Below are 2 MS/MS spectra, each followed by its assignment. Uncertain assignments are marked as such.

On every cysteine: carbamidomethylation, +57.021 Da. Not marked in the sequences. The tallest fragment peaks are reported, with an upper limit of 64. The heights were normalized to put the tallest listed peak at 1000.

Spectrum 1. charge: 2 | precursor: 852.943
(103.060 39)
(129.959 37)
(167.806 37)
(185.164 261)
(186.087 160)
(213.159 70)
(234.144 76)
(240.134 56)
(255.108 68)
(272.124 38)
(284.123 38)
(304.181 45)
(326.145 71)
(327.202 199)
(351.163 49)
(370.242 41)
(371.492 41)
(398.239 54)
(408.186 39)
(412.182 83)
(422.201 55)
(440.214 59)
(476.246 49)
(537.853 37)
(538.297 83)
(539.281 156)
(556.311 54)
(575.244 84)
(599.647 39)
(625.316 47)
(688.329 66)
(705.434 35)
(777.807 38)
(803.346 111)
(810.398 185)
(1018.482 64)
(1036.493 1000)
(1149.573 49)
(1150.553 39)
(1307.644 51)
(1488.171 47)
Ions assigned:
234.144 → y2
625.316 → y5
810.398 → y7
1036.493 → y9
1149.573 → y10
1307.644 → y12
213.159 → b2
327.202 → b3
398.239 → b4
556.311 → b6
1018.482 → y9-H2O
538.297 → b6-H2O
539.281 → b6-NH3
185.164 → a2
370.242 → a4
186.087 → int(NA)
284.123 → int(PEG)
412.182 → int(PEGQ)
575.244 → int(PEGQY)
688.329 → int(PEGQYI)
What it could be:
  VLNASAIPEGQYIDSK 70%
  VLNASAIPEGQFID[+15.9949]SK 20%

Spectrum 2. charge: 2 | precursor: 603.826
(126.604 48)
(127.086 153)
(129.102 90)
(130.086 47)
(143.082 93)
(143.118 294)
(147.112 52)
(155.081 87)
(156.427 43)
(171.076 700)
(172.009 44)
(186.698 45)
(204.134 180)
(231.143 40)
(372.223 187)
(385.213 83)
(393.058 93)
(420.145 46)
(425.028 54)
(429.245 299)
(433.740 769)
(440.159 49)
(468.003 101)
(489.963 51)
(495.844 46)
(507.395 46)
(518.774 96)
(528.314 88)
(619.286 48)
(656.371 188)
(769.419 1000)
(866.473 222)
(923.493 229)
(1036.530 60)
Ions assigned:
147.112 → y1
204.134 → y2
372.223 → y4
429.245 → y5
528.314 → y6
656.371 → y8
769.419 → y9
385.213 → y9(2+)
866.473 → y10
433.740 → y10(2+)
923.493 → y11
518.774 → y12(2+)
129.102 → y1-H2O
130.086 → y1-NH3
143.118 → a2
127.086 → int(GP-CO)
143.082 → int(P[+15.9949]G-CO)
155.081 → int(GP)
171.076 → int(P[+15.9949]G)
What it could be:
  GLP[+15.9949]GPP[+15.9949]GAVGPAGK 99%
Cleavages seen: 10 of 13 | Species: Mus musculus

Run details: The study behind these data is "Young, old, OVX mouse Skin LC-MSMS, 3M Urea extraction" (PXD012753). The origin of the sample is Mus musculus. Ventral skin was shaved and minced, then homogenised with beads in urea buffer with DTT and inhibitors. Proteins were digested with immobilised trypsin, reduced, alkylated and desalted. Peptides were run on a C18 nanoLC with an Orbitrap, data-dependent MS/MS. The instrument used was Q Exactive.